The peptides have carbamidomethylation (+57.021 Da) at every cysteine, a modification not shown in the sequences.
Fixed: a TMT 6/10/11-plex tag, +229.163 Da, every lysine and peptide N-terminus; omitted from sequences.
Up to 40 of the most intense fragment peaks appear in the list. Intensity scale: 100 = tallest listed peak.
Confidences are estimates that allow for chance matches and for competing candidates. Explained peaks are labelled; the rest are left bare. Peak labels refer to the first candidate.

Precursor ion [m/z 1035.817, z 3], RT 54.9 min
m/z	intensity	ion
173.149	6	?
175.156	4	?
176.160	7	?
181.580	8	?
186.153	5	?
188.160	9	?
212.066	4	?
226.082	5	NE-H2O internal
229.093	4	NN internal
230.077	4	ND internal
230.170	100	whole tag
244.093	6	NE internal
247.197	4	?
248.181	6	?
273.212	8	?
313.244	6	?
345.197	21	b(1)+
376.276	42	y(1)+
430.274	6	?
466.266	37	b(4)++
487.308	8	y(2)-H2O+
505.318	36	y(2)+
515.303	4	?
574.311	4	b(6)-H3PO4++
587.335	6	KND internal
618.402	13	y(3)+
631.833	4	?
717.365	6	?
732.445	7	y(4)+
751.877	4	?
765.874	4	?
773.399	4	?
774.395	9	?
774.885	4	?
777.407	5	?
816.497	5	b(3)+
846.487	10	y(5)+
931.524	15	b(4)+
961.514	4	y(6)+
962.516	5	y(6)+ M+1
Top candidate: DKNDFS[+79.9663]NGNNENEQDNNIEK
Conf.: 0.99
Mods: phosphorylation on S6; Theoretical neutral mass: 3104.4293 Da; Intensity explained: 74%; Bond coverage: 9 of 19; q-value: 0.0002; Protein match: Chloroquine resistance marker protein (PF3D7_1343800, C0H5G6); Residues: 4416-4435; Taxon: Plasmodium falciparum

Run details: Sample source (organism): Plasmodium falciparum 3D7. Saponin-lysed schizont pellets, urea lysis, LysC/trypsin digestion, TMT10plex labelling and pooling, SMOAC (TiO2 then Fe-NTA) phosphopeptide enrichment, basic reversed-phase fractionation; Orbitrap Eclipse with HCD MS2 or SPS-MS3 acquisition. Recorded for this sample: strain: 3D7 DiCre PP7-HA:loxP; material: schizonts (saponin-lysed parasite pellet); medium: RPMI 1640 with Albumax II in human erythrocytes; extract: SMOAC phosphopeptide enrichment, basic reversed-phase fractionation; tmt channels: vehicle (DMSO) vs rapamycin-induced PP7 disruption, 5 each; fraction: fraction 4. The enzyme used for digestion was trypsin. Mass spectrometer: Orbitrap Eclipse. Fragmentation method: HCD.